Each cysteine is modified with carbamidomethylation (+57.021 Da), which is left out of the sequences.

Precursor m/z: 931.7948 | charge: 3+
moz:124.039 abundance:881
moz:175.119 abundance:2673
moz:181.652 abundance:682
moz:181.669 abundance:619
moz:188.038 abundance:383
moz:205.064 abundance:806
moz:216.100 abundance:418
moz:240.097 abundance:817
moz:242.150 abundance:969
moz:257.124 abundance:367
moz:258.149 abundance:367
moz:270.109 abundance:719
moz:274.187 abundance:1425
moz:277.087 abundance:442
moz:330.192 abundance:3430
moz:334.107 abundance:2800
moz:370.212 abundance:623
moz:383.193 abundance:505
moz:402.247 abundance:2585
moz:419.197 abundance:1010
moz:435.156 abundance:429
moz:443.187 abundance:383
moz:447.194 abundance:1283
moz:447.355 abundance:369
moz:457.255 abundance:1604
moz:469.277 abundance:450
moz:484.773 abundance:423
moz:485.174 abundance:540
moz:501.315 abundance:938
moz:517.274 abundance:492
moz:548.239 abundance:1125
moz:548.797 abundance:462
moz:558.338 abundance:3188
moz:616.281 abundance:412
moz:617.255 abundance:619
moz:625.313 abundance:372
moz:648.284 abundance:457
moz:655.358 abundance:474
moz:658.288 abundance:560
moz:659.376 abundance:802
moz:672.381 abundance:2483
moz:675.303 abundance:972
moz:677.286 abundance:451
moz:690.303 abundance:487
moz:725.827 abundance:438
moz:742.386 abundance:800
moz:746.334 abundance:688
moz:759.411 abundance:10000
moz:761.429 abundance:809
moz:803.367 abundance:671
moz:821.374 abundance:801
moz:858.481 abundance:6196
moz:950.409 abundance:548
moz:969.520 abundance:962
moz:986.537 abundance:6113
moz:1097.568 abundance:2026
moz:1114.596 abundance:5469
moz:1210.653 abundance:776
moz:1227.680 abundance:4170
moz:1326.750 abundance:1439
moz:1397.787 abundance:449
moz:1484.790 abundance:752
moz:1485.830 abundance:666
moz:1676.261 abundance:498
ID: GM[+15.9949]EITSSVADSSQSAVLQQVSNGVQVR - 0.99
Mods: oxidation on M2
Calculated monoisotopic mass: 2792.3611 Da
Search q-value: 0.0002
Residues whose order the peaks leave open: G1-M2, S6-V8, A9-S14
Marked peaks:
  175.119 y1
  274.187 y2
  402.247 y3
  501.315 y4
  558.338 y5
  672.381 y6
  759.411 y7
  858.481 y8
  986.537 y9
  1114.596 y10
  1227.680 y11
  1326.750 y12
  1397.787 y13
  205.064 b2
  334.107 b3
  447.194 b4
  548.239 b5
  821.374 b8
  655.358 y6-NH3
  742.386 y7-NH3
  969.520 y9-NH3
  1097.568 y10-NH3
  548.797 y10-H2O(2+)
  1210.653 y11-NH3
  270.109 b3-CH4SO
  383.193 b4-CH4SO
  617.255 b6-H2O
  803.367 b8-H2O
  419.197 a4
  216.100 internal SQ
  242.150 internal LQ
  257.124 internal QQ
  277.087 internal M[+15.9949]E
  370.212 internal LQQ
  469.277 internal VLQQ

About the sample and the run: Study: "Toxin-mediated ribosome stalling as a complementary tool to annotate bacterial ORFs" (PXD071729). Sample species: Mycobacterium tuberculosis H37Rv. Proteins were digested with trypsin. The instrument was Orbitrap Eclipse.